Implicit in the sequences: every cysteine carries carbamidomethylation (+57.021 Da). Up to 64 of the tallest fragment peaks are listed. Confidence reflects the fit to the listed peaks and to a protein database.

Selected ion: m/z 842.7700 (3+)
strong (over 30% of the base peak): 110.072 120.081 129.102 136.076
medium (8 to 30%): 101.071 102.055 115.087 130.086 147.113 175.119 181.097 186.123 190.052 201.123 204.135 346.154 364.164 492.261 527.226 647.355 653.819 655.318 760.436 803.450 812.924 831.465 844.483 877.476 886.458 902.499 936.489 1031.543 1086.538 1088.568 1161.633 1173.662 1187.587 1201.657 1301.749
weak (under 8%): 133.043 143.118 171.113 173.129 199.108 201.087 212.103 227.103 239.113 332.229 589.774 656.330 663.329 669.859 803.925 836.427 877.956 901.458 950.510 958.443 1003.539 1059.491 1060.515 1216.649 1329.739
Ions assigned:
mz,ion
101.07,imm Q
102.06,imm E
110.07,imm H
120.08,imm F
129.10,y1-H2O
130.09,y1-NH3
133.04,imm C(cam)
136.08,imm Y
143.12,int. GI-CO
147.11,y1
171.11,int. GI
186.12,int. GK
201.09,int. AE
239.11,int. HT
332.23,y3
346.15,int. CGK
492.26,y4
647.36,b5
653.82,y11-H2O²⁺
655.32,y5
669.86,b12²⁺
760.44,b6
803.93,b15-H2O²⁺
812.92,b15²⁺
831.47,b7
836.43,prec-H2O³⁺
886.46,b16²⁺
901.46,y7
902.50,b8
1031.54,b9
1086.54,y9
1088.57,b10
1173.66,a11
1187.59,y10
1201.66,b11
Plausible peptides: {"RTELFIAAEGIHTGQFVYCGKK as its M+1 isotope": "90%"}
Explained intensity: 70%; Bond coverage: 15 of 21; From protein: Large ribosomal subunit protein uL2 (RPL8, P62917); Protein positions: 72-93; Species: Homo sapiens

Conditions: The sample was sourced from Homo sapiens. The sample: material: peripheral blood mononuclear cells; treatment: untreated control; extract: nuclear proteins; method: Q Exactive LC-MS/MS. Digestion was done with trypsin. Fragment ions were generated by HCD.